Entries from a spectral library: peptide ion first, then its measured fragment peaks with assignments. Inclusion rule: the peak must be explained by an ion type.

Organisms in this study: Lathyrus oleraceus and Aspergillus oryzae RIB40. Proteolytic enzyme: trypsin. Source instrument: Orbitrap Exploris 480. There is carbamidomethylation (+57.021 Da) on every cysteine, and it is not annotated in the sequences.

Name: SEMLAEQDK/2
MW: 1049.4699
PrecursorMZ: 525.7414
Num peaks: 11
129.102 31 y1-H2O
130.087 14 y1-NH3
147.112 22 y1
189.087 76 a2
217.082 100 b2
262.141 23 y2
348.121 18 b3
519.237 18 y4
590.282 78 y5
703.366 46 y6
834.409 38 y7
Reliability: high, 99%

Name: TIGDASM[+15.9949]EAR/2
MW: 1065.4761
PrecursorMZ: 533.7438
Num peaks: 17
159.077 2 AS internal
175.120 5 y1
187.072 2 DA internal
187.144 100 a2
215.139 13 b2
244.095 2 GDA internal
246.157 3 y2
522.231 2 y4
545.268 6 y5-CH4SO
609.266 5 y5
616.307 7 y6-CH4SO
680.305 9 y6
731.332 3 y7-CH4SO
788.355 43 y8-CH4SO
795.336 4 y7
834.344 2 y8-H2O
852.353 58 y8
Reliability: high, 99%

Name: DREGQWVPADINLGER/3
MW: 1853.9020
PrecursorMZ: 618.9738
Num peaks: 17
159.092 26 imm W
175.120 8 y1
268.167 10 VPA internal
284.125 10 PAD internal
386.672 7 b6 2+
474.259 5 y4
492.758 28 y9 2+
586.260 26 b5
588.308 7 y5
701.399 9 y6
744.345 18 a6
772.339 55 b6
816.429 14 y7
843.409 18 a7
871.412 24 b7
887.467 15 y8
984.511 100 y9
Reliability: high, 99%

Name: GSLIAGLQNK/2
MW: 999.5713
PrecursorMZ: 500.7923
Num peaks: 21
129.066 29 AG internal
129.103 8 y1-H2O
143.118 3 GL-CO internal
145.062 5 b2
147.114 5 y1
171.113 3 GL internal
199.181 11 LI-CO internal
201.123 3 SL internal
227.176 5 LI internal
230.151 4 a3
240.134 58 b3-H2O
242.150 8 LQ internal
258.145 24 b3
261.156 15 y2
370.208 4 AGLQ internal
372.189 7 y3-NH3
389.215 7 y3
559.320 44 y5
630.358 100 y6
743.442 40 y7
856.526 4 y8
Reliability: high, 99%